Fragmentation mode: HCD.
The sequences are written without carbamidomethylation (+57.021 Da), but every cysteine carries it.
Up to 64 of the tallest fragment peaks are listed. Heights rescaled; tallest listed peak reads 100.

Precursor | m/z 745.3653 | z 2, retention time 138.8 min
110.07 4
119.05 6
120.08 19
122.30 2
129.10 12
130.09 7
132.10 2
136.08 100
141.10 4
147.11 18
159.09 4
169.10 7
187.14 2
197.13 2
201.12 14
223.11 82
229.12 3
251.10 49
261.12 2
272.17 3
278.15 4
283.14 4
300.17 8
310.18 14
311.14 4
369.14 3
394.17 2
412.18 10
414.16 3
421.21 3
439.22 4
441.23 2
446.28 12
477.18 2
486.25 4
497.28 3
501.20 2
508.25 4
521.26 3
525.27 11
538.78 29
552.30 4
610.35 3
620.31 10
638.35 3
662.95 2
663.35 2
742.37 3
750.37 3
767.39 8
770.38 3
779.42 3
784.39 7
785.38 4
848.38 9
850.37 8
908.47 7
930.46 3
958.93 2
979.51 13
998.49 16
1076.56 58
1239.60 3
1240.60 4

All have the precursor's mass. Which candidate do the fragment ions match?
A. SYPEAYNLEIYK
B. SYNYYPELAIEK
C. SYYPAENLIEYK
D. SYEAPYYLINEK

C, SYYPAENLIEYK. Ion matches (b and y): 7 for A, 4 for B, 12 for C and 5 for D.

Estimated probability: 99%
Fragment matches:
ion	m/z
y1-H2O	129.10
y1-NH3	130.09
immonium Y	136.08
internal PA-CO	141.10
y1	147.11
internal PA	169.10
a2	223.11
b2	251.10
internal YP	261.12
y2	310.18
internal PAEN	412.18
b3	414.16
y3-H2O	421.21
y3	439.22
internal PAENL	525.27
y9++	538.78
y4	552.30
y10++	620.31
internal PAENLI	638.35
y6	779.42
y7	908.47
y8	979.51
y9	1076.56